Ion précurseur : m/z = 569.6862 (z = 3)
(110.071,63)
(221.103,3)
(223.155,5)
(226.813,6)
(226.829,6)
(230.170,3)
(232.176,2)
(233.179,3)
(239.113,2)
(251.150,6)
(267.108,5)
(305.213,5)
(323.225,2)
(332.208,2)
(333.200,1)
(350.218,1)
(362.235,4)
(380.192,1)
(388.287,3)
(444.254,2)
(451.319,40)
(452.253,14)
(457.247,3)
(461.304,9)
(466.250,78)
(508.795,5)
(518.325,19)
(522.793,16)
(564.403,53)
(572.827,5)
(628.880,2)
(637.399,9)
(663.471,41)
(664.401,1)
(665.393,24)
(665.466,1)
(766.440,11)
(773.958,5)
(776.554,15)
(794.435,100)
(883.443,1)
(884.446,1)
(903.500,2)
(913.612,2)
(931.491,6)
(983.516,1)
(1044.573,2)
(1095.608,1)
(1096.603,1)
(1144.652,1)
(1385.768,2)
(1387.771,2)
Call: [+304.2071]-GVGFEHLVLK[+304.2071] - 0.99
Formula: C68[13C]14H133N15[15N]4O19
Theoretical neutral mass: 1706.0376 Da
Share of listed intensity explained: 87%
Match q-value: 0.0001
Protein match: Uncharacterized protein (Bd3529, Q6MHL2)
Protein's organism: Bdellovibrio bacteriovorus
Ions assigned: 794.435 -> b5 | 466.250 -> b6++ | 110.071 -> immonium H | 564.403 -> y2 | 663.471 -> y3 | 451.319 -> y1 | 665.393 -> b4 | 518.325 -> b3 | 522.793 -> b7++ | 776.554 -> y4 | 766.440 -> a5 | 637.399 -> a4 | 461.304 -> b2 | 931.491 -> b6 | 251.150 -> HL internal | 267.108 -> EH internal | 305.213 -> whole tag | 223.155 -> HL-CO internal | 362.235 -> b1 | 457.247 -> b6-H2O++ | 239.113 -> EH-CO internal | 903.500 -> a6 | 913.612 -> y5 | 1044.573 -> b7 | 350.218 -> HLV internal | 380.192 -> EHL internal | 664.401 -> y9-H2O++

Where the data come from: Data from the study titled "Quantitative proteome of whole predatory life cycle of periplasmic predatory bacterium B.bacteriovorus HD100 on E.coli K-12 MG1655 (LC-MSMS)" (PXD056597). This one is from Bdellovibrio bacteriovorus HD100. Sample details: strain: HD100 and K-12 MG1655; material: cell pellet; genotype: wild type; medium: Ca/HEPES buffer. Cleavage enzyme: trypsin. The data come from Orbitrap Fusion Lumos.